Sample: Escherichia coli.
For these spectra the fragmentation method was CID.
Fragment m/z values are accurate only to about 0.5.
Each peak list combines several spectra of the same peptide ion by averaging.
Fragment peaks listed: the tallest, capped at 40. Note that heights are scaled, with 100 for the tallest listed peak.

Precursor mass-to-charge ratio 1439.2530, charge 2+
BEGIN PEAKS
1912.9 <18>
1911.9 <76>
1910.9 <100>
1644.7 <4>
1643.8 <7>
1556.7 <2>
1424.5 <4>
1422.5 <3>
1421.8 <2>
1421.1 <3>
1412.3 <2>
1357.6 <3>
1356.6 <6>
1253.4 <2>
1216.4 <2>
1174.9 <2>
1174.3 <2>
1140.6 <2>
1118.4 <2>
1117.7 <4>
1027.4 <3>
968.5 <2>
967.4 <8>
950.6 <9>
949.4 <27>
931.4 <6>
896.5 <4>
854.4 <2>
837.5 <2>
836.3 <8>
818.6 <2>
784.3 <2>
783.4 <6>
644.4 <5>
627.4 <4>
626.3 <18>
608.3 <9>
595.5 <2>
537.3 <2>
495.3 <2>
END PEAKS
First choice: AATEGTIPLIPGISTVSELMLGMDYGLK
Confidence: high, 99%
Elemental formula: C128H213N29O41S2 | Share of listed intensity explained: 84% | Bond coverage: 13 of 27 | Taxon: Escherichia coli
Ion assignments:
783.4	y7
896.5	y8
1027.4	y9
1140.6	y10
1356.6	y12
1556.7	y14
1643.8	y15
1910.9	y18
1117.7	y21++
1174.3	y22++
1253.4	y24++
644.4	b7
854.4	b9
967.4	b10
1422.5	b15
626.3	b7-H2O
836.3	b9-H2O
949.4	b10-H2O
627.4	b7-H2O isotope
784.3	y7 isotope
950.6	b10-H2O isotope
968.5	b10 isotope
1357.6	y12 isotope
1644.7	y15 isotope
1911.9	y18 isotope